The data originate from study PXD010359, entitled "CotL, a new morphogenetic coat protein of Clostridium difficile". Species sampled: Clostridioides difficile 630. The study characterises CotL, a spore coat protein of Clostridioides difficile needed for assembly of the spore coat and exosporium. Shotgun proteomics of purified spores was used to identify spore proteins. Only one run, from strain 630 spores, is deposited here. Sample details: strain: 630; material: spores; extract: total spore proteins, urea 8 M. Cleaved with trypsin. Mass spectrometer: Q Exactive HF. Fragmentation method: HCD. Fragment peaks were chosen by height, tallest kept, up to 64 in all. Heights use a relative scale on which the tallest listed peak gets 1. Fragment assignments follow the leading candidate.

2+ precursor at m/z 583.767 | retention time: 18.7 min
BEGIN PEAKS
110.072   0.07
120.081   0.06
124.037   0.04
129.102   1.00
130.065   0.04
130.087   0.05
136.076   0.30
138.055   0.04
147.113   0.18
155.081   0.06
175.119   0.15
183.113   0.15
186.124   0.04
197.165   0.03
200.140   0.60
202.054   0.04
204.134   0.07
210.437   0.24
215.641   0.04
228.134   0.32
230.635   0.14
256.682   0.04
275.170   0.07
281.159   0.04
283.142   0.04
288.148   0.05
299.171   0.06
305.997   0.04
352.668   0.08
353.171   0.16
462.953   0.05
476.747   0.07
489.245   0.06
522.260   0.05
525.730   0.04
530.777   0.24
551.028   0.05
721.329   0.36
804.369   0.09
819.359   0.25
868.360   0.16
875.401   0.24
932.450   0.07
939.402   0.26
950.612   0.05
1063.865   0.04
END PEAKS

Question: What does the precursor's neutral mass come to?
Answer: 1165.519 Da, found by subtracting 1.00728 from the m/z and multiplying the difference by 2.

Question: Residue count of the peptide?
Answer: Residues: 12.

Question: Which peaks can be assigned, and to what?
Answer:
mz,ion
147.113,y1
204.134,y2
275.170,y3
721.329,y8
868.360,y9
939.402,y10
228.134,b2
299.171,b3
129.102,y1-H2O
130.087,y1-NH3
186.124,y2-H2O
804.369,y9-CH4SO
875.401,y10-CH4SO
281.159,b3-H2O
200.140,a2

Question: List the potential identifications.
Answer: {"NLAM(ox)GC(cam)ASAAGK": 0.99}